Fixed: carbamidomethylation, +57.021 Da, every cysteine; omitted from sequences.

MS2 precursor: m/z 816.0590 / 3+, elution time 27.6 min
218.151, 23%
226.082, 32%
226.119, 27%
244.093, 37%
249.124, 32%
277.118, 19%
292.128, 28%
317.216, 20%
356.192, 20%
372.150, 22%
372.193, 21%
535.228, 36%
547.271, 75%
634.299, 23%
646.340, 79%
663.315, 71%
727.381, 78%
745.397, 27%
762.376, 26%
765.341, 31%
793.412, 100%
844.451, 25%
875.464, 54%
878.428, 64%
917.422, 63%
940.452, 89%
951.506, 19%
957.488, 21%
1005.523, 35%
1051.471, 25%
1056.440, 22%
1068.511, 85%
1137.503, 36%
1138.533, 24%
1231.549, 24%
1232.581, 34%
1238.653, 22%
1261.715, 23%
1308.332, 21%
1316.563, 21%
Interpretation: EFLQNLVNEQYQM[Oxidation]FVDDVAK
Assignment confidence: 99%
Modified residues: oxidation on M13; Chemical formula: C109H164N26O36S; Monoisotopic mass: 2445.1522 Da; Error: +1.2 ppm; Explained intensity: 56%; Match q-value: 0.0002
Explained peaks:
218.151  y2
317.216  y3
547.271  y5
646.340  y6
793.412  y7
940.452  y8
1068.511  y9
1231.549  y10
277.118  b2
745.397  b6
844.451  b7
1051.471  y9-NH3
372.193  b3-H2O
727.381  b6-H2O
249.124  a2
226.082  internal NE-H2O
244.093  internal NE
292.128  internal QY
356.192  internal LQN
372.150  internal NEQ

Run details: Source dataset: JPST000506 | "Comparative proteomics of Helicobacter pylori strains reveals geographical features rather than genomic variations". Sample details: organism: Helicobacter pylori. Protease used: trypsin.